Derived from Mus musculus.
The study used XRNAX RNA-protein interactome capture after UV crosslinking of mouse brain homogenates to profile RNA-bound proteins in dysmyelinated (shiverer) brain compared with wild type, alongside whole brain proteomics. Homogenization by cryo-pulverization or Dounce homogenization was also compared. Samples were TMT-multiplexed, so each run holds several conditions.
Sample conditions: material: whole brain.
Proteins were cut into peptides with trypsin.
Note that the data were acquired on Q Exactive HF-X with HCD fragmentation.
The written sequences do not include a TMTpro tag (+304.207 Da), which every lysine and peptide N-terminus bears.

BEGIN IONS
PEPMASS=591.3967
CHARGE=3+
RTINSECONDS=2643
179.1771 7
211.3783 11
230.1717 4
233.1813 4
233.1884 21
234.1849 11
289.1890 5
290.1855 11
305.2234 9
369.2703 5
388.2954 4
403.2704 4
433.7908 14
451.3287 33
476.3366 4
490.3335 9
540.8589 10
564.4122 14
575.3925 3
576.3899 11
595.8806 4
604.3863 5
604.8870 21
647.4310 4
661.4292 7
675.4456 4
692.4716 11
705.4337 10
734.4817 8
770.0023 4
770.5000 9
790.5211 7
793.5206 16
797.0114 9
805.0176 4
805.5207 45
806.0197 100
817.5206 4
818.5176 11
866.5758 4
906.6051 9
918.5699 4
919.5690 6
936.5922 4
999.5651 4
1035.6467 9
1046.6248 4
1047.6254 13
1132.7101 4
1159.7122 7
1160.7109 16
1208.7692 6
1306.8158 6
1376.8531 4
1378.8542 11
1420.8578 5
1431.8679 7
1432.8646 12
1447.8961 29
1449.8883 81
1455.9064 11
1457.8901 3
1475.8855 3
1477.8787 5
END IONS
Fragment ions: 369.2703 (b1++), 433.7908 (b2++), 451.3287 (y1), 490.3335 (b3++), 540.8589 (b4++), 564.4122 (y2), 595.8806 (b5-H2O++), 604.8870 (b5++), 661.4292 (b6++), 675.4456 (y3-NH3), 692.4716 (y3), 793.5206 (y4), 866.5758 (b2), 906.6051 (y5), 1035.6467 (y6), 1208.7692 (b5)
Assignment: KELTQIK
Conf.: 99%
Calculated monoisotopic mass: 1771.1389 Da; Mass error: +16.6 ppm; Bond coverage: 6 of 6; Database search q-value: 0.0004